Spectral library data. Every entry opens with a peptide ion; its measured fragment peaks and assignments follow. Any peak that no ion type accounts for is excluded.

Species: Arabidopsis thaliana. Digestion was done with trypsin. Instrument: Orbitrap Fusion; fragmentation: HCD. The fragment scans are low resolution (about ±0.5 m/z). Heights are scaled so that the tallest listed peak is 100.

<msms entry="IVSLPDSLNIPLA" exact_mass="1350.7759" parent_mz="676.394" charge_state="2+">
<mz_array>203.14 213.19 282.19 300.26 385.24 395.32 413.33 509.36 510.26 527.28 528.18 623.43 640.39 641.33 712.41 727.51 807.62 921.64 939.62 1052.77</mz_array>
<intensity_array>15 24 27 100 7 15 15 6 14 31 13 11 51 22 5 5 5 12 19 10</intensity_array>
<annotation>"y2" "b2" "b3-H2O or y3-H2O" "y3 or b3" "a4" "b4-H2O or y4-H2O" "y4 or b4" "y5-H2O" "b5 or y5-NH3" "y5" "y5 iso1" "y6-NH3" "y6" "y6 iso1" "b7" "y7" "b8-H2O" "b9-H2O or y9-H2O" "y9 or b9" "y10 or b10"</annotation>
</msms>
Est. probability: 0.99